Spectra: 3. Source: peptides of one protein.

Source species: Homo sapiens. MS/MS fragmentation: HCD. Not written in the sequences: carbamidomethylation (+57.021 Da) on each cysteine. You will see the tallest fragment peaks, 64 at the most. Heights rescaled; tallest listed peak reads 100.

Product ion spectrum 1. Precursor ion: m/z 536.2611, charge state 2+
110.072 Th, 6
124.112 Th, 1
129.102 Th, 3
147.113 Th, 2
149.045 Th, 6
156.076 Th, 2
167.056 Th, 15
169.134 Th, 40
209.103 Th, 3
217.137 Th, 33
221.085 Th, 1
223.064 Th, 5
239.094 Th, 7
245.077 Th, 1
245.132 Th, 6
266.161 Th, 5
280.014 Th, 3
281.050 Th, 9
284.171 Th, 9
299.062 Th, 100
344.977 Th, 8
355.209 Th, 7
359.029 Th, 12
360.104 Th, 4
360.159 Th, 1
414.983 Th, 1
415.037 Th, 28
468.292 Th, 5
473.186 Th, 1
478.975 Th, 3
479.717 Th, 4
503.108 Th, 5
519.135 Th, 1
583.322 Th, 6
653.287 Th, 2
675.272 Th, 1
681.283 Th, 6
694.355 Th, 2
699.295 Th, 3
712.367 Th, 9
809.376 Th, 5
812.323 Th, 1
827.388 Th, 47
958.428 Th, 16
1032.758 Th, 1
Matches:
  LMDEDIAHK, 99%
Annotated peaks: 110.07 immonium H | 129.10 y1-H2O | 147.11 y1 | 217.14 a2 | 245.13 b2 | 266.16 y2-H2O | 284.17 y2 | 355.21 y3 | 360.10 DED internal | 360.16 b3 | 468.29 y4 | 473.19 DEDI internal | 479.72 y8²⁺ | 583.32 y5 | 694.36 y6-H2O | 699.30 b6-H2O | 712.37 y6 | 809.38 y7-H2O | 827.39 y7 | 958.43 y8

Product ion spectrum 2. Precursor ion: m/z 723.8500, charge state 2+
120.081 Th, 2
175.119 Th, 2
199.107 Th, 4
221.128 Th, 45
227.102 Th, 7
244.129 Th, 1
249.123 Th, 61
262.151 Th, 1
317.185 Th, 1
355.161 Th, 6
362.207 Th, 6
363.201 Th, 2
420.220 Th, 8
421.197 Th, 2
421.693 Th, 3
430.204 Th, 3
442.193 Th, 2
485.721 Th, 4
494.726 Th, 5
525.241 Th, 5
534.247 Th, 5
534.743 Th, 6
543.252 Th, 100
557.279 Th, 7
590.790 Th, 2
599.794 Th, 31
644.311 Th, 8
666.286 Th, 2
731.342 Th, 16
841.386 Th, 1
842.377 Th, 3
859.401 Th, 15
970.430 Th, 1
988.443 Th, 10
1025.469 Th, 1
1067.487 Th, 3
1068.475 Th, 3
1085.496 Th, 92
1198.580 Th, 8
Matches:
  TFLPEQSSHGTSR, 99%
Annotated peaks: 120.08 immonium F | 175.12 y1 | 199.11 PE-CO internal | 221.13 a2 | 227.10 PE internal | 249.12 b2 | 262.15 y2 | 355.16 PEQ internal | 362.21 b3 | 363.20 y3 | 420.22 y4 | 421.20 y8-H2O²⁺ | 421.69 y8-NH3²⁺ | 430.20 y8²⁺ | 442.19 PEQS internal | 485.72 y9-H2O²⁺ | 494.73 y9²⁺ | 534.25 b10-NH3²⁺ | 534.74 y10-NH3²⁺ | 543.25 y10²⁺ | 557.28 y5 | 590.79 y11-H2O²⁺ | 599.79 y11²⁺ | 644.31 y6 | 666.29 PEQSSH internal | 731.34 y7 | 841.39 y8-H2O | 842.38 y8-NH3 | 859.40 y8 | 970.43 y9-H2O | 988.44 y9 | 1067.49 b10-NH3 | 1068.48 y10-NH3 | 1085.50 y10 | 1198.58 y11

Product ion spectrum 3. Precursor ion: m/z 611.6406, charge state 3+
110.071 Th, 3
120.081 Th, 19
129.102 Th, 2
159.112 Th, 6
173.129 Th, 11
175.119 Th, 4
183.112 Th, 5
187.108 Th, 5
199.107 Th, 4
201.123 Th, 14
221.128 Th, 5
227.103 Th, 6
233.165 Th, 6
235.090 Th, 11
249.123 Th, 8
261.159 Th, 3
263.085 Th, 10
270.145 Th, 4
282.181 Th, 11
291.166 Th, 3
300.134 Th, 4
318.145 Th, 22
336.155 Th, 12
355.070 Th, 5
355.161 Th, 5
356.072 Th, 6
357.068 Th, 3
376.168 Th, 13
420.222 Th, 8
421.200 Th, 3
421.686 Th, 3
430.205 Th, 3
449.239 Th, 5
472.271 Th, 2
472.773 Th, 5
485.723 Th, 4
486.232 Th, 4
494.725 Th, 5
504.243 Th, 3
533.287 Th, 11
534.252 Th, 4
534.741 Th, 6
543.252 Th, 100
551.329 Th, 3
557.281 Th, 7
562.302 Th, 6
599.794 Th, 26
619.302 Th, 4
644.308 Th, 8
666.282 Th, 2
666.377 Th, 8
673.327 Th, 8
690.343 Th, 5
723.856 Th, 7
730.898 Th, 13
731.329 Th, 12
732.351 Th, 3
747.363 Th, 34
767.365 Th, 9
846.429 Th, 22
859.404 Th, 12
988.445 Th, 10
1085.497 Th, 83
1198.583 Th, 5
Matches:
  LSVSTFLPEQSSHGTSR, 99%
Annotated peaks: 110.07 immonium H | 120.08 immonium F | 159.11 SV-CO internal | 173.13 a2 | 175.12 y1 | 183.11 b2-H2O | 187.11 SV internal | 199.11 PE-CO internal | 201.12 b2 | 221.13 TF-CO internal | 227.10 PE internal | 233.17 FL-CO internal | 249.12 TF internal | 261.16 FL internal | 282.18 b3-H2O | 318.15 STF-H2O internal | 336.16 STF internal | 355.16 PEQ internal | 420.22 y4 | 421.20 y8-H2O²⁺ | 421.69 y8-NH3²⁺ | 430.21 y8²⁺ | 449.24 STFL internal | 485.72 y9-H2O²⁺ | 494.73 y9²⁺ | 534.25 y10-H2O²⁺ | 534.74 y10-NH3²⁺ | 543.25 y10²⁺ | 557.28 y5 | 599.79 y11²⁺ | 644.31 y6 | 666.28 PEQSSH internal | 673.33 y12²⁺ | 723.86 y13²⁺ | 767.37 y14²⁺ | 859.40 y8 | 988.45 y9 | 1085.50 y10 | 1198.58 y11

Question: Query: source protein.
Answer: Glutamate receptor ionotropic, delta-1 (GRID1, Q9ULK0).

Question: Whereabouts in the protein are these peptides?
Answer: LMDEDIAHK (883-891), LSVSTFLPEQSSHGTSR (925-941), TFLPEQSSHGTSR (929-941).

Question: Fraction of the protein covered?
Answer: Coverage by residue: 26 of 1009 (3%).